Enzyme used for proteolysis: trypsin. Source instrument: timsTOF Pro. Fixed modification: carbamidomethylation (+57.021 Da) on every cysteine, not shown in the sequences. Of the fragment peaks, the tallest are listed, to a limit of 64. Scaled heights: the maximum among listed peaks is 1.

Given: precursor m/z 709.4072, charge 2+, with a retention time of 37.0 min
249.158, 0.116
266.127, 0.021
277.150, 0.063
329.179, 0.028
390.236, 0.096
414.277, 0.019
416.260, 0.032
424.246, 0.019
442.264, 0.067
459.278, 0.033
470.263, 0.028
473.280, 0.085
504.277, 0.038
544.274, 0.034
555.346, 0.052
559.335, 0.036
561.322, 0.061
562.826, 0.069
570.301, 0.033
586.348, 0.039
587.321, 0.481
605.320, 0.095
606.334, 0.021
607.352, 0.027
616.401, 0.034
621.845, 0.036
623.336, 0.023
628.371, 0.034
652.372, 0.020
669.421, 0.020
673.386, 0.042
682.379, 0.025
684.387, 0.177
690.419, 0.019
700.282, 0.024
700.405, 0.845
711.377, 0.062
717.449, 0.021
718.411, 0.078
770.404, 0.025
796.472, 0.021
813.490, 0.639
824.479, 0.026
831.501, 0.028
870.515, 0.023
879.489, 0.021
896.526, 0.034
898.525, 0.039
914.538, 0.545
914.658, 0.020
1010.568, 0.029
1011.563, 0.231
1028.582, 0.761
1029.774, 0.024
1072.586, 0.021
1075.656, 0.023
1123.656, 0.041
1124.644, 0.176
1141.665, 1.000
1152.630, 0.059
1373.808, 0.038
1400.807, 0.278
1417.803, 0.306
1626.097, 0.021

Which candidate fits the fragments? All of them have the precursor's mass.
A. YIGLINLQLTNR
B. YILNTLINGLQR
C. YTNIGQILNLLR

Candidate B.

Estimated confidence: 99%
Interpreted peaks:
  1141.665 y10
  700.405 y6
  1028.582 y9
  813.490 y7
  914.538 y8
  587.321 y5
  1417.803 parent
  1011.563 y9-17
  1124.644 y10-17
  249.158 a2
  390.236 b3
  605.320 b5
  473.280 y4
  718.411 b6
  562.826 y10-17(2+)
  442.264 internal ILNT
  277.150 b2
  1123.656 y10-18
  504.277 b4
  896.526 y8-18
  570.301 y5-17
  416.260 y3
  1010.568 y9-18
  329.179 internal LNT
  831.501 b7
  796.472 y7-17
  690.419 a6